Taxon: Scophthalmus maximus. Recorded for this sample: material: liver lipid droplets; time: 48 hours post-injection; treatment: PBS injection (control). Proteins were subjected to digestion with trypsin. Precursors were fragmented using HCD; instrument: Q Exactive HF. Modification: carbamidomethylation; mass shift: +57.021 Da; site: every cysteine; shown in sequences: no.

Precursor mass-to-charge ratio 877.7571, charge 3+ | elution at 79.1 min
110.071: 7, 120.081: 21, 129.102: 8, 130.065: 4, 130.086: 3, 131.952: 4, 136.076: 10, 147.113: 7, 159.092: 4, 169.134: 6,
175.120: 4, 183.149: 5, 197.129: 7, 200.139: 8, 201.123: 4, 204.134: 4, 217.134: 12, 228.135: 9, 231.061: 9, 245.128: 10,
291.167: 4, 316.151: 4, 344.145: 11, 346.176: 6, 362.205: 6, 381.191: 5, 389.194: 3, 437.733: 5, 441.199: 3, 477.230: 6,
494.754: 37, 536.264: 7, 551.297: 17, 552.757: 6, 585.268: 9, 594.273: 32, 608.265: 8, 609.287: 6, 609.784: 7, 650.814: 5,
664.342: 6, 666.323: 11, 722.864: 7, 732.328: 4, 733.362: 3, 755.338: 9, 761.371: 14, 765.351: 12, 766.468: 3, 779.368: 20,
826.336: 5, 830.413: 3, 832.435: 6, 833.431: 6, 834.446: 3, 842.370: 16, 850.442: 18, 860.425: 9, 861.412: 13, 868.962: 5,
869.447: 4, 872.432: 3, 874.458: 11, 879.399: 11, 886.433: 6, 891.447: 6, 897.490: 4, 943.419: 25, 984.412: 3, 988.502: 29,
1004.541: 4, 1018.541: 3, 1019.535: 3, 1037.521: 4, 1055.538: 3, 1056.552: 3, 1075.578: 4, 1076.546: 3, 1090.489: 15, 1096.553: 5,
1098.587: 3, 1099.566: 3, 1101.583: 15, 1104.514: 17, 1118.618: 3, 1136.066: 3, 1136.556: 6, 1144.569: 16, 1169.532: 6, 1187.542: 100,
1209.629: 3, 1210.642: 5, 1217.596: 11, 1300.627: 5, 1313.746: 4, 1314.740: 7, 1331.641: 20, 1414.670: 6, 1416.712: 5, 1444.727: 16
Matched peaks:
mz,ion
110.071,imm. H
120.081,imm. F
129.102,y1-H2O
130.086,y1-NH3
147.113,y1
200.139,IN-CO internal
204.134,y2
217.134,FP-CO internal
228.135,IN internal
231.061,b2
245.128,FP internal
291.167,y3
316.151,a3
344.145,b3
346.176,PFT internal
362.205,y4
389.194,PPGH internal
441.199,b4
477.230,y5
536.264,PPGHF internal
552.757,b11++
585.268,y11-H2O++
594.273,y11++
608.265,y6
650.814,y12++
666.323,b13++
722.864,b14++
732.328,b7
755.338,y7
842.370,y8
879.399,b8
943.419,y9
1090.489,y10
1104.514,b11
1144.569,y22++
1169.532,y11-H2O
1187.542,y11
1217.596,b12
1300.627,y12
1331.641,b13
1414.670,y13
1444.727,b14
Match: DDIPPGHFPGAINLPFTSFMDASGK
Confidence: 99%
Modified residues: none | Chemical formula: C120H175N29O36S | Calculated monoisotopic mass: 2630.2475 Da | Precursor mass error: +0.7 ppm | Matched intensity: 55% | Bond coverage: 19 of 24 | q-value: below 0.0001 | Precursor neutral mass: 2630.249 Da | Order not fixed by the main ion series: P5-H7, P9-A11